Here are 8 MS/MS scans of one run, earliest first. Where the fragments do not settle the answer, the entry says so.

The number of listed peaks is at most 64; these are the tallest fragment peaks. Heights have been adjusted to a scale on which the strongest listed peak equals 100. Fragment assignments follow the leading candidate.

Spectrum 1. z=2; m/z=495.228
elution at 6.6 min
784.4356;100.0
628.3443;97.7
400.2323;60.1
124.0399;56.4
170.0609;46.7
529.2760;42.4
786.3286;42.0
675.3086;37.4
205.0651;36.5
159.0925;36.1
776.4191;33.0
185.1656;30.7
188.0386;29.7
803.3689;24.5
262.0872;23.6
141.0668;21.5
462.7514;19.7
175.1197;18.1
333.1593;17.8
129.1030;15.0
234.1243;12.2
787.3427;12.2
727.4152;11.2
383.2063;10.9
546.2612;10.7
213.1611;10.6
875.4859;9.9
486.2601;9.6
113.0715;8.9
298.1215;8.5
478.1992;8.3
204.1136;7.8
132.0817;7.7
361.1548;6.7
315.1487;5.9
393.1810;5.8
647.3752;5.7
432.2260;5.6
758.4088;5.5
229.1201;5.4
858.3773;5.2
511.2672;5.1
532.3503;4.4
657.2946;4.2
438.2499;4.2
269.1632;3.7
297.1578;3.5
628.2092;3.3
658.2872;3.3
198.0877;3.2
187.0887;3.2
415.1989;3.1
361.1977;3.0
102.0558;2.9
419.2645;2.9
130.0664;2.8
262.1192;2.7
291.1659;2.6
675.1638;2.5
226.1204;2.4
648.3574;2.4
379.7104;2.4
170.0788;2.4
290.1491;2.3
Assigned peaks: 102.0558 Imm-E; 159.0925 Imm-W; 175.1197 y1; 298.1215 b2-NH3; 315.1487 b2; 393.1810 y6-H2O^2; 415.1989 y3-NH3; 432.2260 y3; 546.2612 y4; 657.2946 y5-H2O; 658.2872 y5-NH3; 675.3086 y5; 786.3286 y6-NH3; 803.3689 y6
Interpretation: WQENQER
Confidence in the match: high, 99%
PTMs: none
Protein: CRISPR-associated protein APE2256 (DEACI_0431, A0A8S0WQR9)
Further peaks fit a co-eluting peptide: GM[+15.9949]GVVEPQR/2 at m/z 494.75, with 205.0651 b2; 262.0872 b3; 361.1548 b4; 400.2323 y3; 529.2760 y4; 628.3443 y5; 727.4152 y6; 784.4356 y7

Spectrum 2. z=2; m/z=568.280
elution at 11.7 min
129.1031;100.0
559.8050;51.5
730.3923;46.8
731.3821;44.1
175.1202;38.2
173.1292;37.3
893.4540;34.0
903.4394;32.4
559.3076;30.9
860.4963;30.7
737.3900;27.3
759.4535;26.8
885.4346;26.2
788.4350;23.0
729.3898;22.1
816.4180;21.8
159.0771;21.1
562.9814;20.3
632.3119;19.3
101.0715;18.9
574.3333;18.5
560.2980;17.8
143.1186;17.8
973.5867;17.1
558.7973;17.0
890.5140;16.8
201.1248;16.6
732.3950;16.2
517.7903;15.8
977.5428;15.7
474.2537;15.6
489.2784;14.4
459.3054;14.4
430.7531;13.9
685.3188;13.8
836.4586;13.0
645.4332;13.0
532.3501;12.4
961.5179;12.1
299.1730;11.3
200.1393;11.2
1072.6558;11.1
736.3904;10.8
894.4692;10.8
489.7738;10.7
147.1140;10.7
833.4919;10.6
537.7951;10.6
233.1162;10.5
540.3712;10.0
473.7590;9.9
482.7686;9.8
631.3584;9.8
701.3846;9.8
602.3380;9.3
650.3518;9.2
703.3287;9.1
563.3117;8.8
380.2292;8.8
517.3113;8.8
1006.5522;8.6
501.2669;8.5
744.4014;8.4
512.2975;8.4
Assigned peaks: 173.1292 a2; 201.1248 b2; 233.1162 y2; 701.3846 b7; 816.4180 b8; 885.4346 b9-H2O; 903.4394 b9
Interpretation: SLAKDSVDSVD
Confidence in the match: fairly high, 90%
PTMs: none
Protein: Binding-protein-dependent transport system inner membrane component (DEACI_1258, A0A8S0Y2C2)
Further peaks fit a co-eluting peptide: KGDTVMVITGKDVGRK/3 at m/z 568.66, with 147.1140 y1; 459.3054 y4; 501.2669 b5; 574.3333 y5; 632.3119 b6; 731.3821 b7; 759.4535 y7; 860.4963 y8; 973.5867 y9; 1072.6558 y10

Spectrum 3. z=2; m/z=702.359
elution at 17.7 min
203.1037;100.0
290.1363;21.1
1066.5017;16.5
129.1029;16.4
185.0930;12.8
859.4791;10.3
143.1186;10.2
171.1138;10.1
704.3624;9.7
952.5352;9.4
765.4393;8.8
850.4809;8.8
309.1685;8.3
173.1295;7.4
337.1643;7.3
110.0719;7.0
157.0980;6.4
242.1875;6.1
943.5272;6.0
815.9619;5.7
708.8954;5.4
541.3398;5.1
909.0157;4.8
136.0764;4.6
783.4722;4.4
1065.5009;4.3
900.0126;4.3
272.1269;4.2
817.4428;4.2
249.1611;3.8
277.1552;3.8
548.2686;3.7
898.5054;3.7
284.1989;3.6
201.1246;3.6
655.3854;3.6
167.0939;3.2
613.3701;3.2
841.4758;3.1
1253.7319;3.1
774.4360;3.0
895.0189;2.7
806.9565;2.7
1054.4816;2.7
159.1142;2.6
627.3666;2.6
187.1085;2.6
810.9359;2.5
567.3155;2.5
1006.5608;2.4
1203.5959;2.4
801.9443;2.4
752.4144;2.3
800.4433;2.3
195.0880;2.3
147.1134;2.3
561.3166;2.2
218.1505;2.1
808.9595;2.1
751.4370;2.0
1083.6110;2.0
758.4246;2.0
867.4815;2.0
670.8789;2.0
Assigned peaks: 129.1029 y1-H2O; 147.1134 y1; 173.1295 a2; 201.1246 b2; 218.1505 y2; 548.2686 y5; 704.3624 y7; 817.4428 y8; 1203.5959 y11
Interpretation: SIEEQIGVSENAK
Confidence in the match: fairly high, 90%
PTMs: none
Protein: PrkA serine protein kinase C-terminal domain (DEACI_1900, A0A8S0XBH5)
Further peaks fit a co-eluting peptide: AVIKENKNGKGIYLTSVSPS/3 at m/z 702.39, with 171.1138 b2; 203.1037 y2; 284.1989 b3; 290.1363 y3; 541.3398 b5; 783.4722 b7

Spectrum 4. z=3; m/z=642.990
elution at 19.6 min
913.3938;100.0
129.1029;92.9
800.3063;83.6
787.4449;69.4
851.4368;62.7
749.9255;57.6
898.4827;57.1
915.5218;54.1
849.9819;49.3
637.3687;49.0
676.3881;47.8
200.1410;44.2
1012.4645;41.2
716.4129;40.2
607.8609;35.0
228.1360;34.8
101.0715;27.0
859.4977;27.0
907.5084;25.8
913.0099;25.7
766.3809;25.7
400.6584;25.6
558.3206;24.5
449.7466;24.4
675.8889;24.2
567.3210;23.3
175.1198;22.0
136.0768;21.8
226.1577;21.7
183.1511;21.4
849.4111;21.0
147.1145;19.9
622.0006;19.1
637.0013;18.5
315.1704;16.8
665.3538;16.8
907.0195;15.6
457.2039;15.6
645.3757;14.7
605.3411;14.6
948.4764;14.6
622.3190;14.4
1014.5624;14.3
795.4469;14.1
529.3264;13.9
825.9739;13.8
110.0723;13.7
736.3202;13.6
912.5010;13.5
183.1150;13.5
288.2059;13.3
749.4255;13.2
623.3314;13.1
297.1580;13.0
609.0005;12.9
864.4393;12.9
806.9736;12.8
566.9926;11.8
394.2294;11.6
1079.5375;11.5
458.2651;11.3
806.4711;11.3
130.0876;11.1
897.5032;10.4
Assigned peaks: 101.0715 Imm-Q; 129.1029 y1-H2O; 130.0876 y1-NH3; 136.0768 Imm-Y; 147.1145 y1; 394.2294 y7^2; 400.6584 b6^2; 449.7466 y8-NH3^2; 457.2039 b7^2; 458.2651 y8^2; 637.0013 parent-H2O^3; 645.3757 y5; 716.4129 y6; 787.4449 y7; 800.3063 b6; 898.4827 y8-NH3; 913.3938 b7; 915.5218 y8; 1012.4645 b8; 1014.5624 y9
Interpretation: MRSYM[+15.9949]DLVQAANQQKK
Confidence in the match: medium, 65%
Competing matches: M[+15.9949]RSYMDLVQAANQQKK (very low, 25%)
Protein: L-serine dehydratase (DEACI_0848, A0A8S0VY86)

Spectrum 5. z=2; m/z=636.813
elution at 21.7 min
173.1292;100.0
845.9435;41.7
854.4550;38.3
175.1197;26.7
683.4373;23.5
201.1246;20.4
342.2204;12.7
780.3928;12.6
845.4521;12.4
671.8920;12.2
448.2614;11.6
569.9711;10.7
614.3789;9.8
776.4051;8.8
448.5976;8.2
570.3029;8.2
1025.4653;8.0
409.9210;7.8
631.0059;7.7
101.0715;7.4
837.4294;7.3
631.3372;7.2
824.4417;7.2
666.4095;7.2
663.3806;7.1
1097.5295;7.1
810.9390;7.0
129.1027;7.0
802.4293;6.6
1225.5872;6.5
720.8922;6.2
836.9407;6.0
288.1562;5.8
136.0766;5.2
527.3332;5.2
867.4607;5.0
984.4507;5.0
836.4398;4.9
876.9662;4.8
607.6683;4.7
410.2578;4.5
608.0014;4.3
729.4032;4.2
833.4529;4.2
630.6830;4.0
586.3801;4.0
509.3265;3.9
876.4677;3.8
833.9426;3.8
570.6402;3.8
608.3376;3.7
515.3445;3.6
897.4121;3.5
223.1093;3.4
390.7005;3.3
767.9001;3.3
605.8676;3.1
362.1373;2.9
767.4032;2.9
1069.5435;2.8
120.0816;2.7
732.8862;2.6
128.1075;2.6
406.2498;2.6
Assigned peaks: 101.0715 Imm-Q; 136.0766 Imm-Y; 362.1373 b3-H2O; 390.7005 y6^2; 780.3928 y6
Interpretation: EYSLPHWQRG
Confidence in the match: low, 60%
Competing matches: anything else (low, 40%)
Further peaks fit a co-eluting peptide: SISYDDRFIQPAAIRR/3 at m/z 636.68, with 175.1197 y1; 201.1246 b2; 288.1562 b3; 515.3445 y4; 586.3801 y5; 1097.5295 b9; 1225.5872 b10

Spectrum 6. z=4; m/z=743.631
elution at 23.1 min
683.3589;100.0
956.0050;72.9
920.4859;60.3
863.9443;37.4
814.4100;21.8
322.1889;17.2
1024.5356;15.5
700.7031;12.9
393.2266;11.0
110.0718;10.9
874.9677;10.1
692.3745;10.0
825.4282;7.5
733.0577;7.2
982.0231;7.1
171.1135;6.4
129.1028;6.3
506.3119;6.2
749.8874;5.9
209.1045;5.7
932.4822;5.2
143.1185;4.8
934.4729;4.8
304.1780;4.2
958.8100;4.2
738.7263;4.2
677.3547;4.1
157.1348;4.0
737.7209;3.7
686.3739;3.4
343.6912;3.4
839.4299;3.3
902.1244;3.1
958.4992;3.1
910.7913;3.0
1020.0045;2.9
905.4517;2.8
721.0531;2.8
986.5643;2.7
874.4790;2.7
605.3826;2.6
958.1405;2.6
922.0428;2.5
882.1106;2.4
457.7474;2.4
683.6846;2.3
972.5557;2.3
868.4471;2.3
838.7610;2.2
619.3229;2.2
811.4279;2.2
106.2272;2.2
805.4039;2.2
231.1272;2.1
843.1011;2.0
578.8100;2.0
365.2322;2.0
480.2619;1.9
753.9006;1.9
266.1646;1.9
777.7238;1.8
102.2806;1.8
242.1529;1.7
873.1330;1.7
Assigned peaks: 129.1028 y1-H2O; 143.1185 a2; 171.1135 b2; 242.1529 b3; 753.9006 y14^2; 805.4039 b8; 811.4279 y15^2; 838.7610 y23^3; 905.4517 y17^2; 910.7913 y25^3; 934.4729 y26^3; 958.1405 y27^3; 972.5557 y9; 1020.0045 y19^2
Interpretation: VAASEALYKTQGMDFTSAQGKQAEAQLK
Confidence in the match: fairly high, 90%
PTMs: none

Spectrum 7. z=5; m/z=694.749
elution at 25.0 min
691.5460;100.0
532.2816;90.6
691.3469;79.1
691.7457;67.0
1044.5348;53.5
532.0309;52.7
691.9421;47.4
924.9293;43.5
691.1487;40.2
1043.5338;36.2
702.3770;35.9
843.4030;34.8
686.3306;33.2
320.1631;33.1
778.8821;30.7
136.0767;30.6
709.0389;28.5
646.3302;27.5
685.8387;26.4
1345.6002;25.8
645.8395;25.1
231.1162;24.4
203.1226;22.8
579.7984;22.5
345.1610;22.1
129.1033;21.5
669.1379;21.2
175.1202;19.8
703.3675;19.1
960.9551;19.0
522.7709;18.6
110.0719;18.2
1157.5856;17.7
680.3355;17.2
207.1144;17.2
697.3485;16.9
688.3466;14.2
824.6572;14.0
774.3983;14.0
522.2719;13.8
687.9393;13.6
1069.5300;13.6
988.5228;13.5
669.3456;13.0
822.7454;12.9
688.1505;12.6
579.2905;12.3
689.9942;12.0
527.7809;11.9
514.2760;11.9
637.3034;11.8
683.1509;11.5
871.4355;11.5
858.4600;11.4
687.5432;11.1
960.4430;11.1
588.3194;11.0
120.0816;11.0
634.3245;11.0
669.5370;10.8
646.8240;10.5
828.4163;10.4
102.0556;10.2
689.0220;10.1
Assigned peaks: 102.0556 a1; 110.0719 Imm-H; 120.0816 Imm-F; 175.1202 y1; 514.2760 y12^3; 579.7984 y9-NH3^2; 588.3194 y9^2; 645.8395 y10^2; 691.1487 parent-H2O^5; 691.3469 parent-NH3^5; 691.5460 parent-NH3^5 iso1; 691.7457 parent-NH3^5 iso2; 691.9421 parent-NH3^5 iso3; 702.3770 y11^2; 709.0389 y18^3; 828.4163 y21^3; 858.4600 b7; 871.4355 y22^3; 1345.6002 b11
Interpretation: EFRPLSQEQDDPKNTSGHLDEMVRSELRR
Confidence in the match: fairly high, 90%
PTMs: none
Protein: CRISPR-associated protein Cas10/Cmr2, subtype III-B (DEACI_0433, A0A8S0XCT3)
Further peaks fit a co-eluting peptide: MVNPDGLRNAPGF/2 at m/z 694.35, with 231.1162 b2; 320.1631 y3; 345.1610 b3; 1043.5338 y10; 1157.5856 y11

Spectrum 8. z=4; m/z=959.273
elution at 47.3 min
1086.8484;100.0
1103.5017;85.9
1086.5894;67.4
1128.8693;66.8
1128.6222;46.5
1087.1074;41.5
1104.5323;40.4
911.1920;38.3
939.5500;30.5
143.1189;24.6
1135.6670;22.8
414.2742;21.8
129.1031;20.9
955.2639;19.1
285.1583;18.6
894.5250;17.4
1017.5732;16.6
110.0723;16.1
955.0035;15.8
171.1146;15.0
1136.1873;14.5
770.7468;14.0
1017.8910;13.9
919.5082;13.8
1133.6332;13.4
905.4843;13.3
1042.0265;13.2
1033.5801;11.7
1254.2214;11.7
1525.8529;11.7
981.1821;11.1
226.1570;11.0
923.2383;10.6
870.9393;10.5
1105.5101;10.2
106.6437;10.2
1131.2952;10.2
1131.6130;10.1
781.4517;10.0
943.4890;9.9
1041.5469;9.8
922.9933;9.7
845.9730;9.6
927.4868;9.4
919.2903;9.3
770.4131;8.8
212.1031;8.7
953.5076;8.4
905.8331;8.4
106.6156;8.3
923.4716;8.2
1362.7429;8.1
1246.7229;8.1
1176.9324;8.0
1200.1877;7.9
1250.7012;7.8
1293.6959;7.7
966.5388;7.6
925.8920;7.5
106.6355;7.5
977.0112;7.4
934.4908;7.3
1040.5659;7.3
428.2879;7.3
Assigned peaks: 110.0723 Imm-H; 129.1031 y1-H2O; 285.1583 internal VAN; 414.2742 y4; 770.4131 b23^3; 770.7468 b23^3 iso1; 781.4517 y7; 870.9393 b18^2; 894.5250 y8; 911.1920 y25^3; 927.4868 b19^2; 955.0035 parent-NH3^4; 977.0112 b20^2; 1040.5659 y29^3; 1041.5469 b21^2; 1103.5017 b11; 1131.6130 y20-NH3^2; 1250.7012 y11; 1525.8529 y13
Interpretation: SGGERIDATTDPKGAVANLVEKVFQENIIMVHPAVK
Confidence in the match: fairly high, 90%
PTMs: none
Protein: Electron transfer flavoprotein small subunit (DEACI_2541, A0A8S0WZA0)

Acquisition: The sample is from Acididesulfobacillus acetoxydans. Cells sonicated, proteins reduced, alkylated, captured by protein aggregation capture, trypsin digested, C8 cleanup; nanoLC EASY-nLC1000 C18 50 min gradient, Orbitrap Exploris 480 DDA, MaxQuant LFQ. Experimental condition: strain: DSM 29876; material: cells; medium: anoxic basal medium with glycerol and yeast extract; time: mid-exponential phase; treatment: sulfate as electron acceptor (20 mM sulfate). Enzyme used for proteolysis: trypsin. Note that the data were acquired on Orbitrap Exploris 480 with HCD fragmentation.